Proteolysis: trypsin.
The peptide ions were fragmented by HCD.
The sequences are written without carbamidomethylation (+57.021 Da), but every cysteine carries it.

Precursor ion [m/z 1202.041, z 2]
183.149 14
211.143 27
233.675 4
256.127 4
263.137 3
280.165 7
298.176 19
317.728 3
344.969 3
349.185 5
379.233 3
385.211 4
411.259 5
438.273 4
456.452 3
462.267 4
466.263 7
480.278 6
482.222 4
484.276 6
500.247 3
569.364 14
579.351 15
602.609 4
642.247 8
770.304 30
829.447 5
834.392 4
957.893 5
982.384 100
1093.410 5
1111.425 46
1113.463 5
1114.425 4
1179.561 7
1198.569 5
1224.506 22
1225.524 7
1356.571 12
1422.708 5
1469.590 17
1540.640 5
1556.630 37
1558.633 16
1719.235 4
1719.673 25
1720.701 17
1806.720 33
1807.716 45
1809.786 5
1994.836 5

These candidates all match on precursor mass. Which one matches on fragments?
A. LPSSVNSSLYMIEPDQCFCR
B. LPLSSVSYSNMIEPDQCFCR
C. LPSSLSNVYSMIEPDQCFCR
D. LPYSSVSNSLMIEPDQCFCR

B, i.e. LPLSSVSYSNMIEPDQCFCR. Count the b and y ions that match: 11 for A, 13 for B, 10 for C and 8 for D.

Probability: 95%
Peak labels:
982.384: y7+
1111.425: y8+
1807.716: y14+ 13C
1556.630: y12+
1806.720: y14+
770.304: y5+
211.143: b2+
1719.673: y13+
1224.506: y9+
298.176: int PLS
1469.590: y11+
579.351: b6-H2O+
183.149: a2+
642.247: y4+
1179.561: b11+
280.165: int PLS-H2O
484.276: int PLSSV
480.278: b5-H2O+
829.447: b8-H2O+
411.259: b4+
1093.410: y8-H2O+
482.222: y3+